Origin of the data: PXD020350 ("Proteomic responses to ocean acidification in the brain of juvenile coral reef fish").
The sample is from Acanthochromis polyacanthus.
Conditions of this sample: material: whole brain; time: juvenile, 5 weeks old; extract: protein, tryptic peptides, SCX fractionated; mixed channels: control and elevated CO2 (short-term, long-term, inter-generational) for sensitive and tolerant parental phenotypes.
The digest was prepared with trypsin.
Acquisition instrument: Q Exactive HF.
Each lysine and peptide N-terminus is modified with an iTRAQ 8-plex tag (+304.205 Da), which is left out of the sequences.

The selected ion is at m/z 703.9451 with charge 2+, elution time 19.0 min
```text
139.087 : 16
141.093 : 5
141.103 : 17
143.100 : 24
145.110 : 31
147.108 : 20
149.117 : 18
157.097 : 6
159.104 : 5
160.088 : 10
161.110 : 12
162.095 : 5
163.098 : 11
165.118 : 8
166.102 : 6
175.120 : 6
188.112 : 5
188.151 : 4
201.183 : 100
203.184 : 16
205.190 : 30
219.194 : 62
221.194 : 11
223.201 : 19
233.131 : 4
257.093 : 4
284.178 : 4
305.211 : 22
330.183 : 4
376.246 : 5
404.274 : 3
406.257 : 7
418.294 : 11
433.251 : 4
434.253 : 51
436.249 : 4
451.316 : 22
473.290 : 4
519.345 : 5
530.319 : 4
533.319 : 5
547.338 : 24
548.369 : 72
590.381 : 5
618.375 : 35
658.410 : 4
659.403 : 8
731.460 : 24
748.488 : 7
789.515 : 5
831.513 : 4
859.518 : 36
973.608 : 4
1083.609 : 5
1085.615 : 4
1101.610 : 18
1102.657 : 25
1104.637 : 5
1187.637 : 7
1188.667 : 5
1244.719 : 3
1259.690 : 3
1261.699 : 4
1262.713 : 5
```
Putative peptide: ELALQPK (firm, 99%)
Mods: only the fixed ones
Precursor error: +0.2 ppm
Explained intensity: 34%
Backbone bonds with an ion: 6 of 6
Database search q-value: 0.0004
Protein: Glycine--tRNA ligase (A0A3Q1GP25)
Protein's organism: Acanthochromis polyacanthus
Precursor neutral mass: 1405.876 Da
Order taken from the database: none
Assigned peaks:
305.211  tag ion
406.257  a(1)
434.253  b(1)
451.316  y(1)
519.345  a(2)
547.338  b(2)
548.369  y(2)
590.381  a(3)
618.375  b(3)
659.403  y(3)-NH3
731.460  b(4)
789.515  y(4)
859.518  b(5)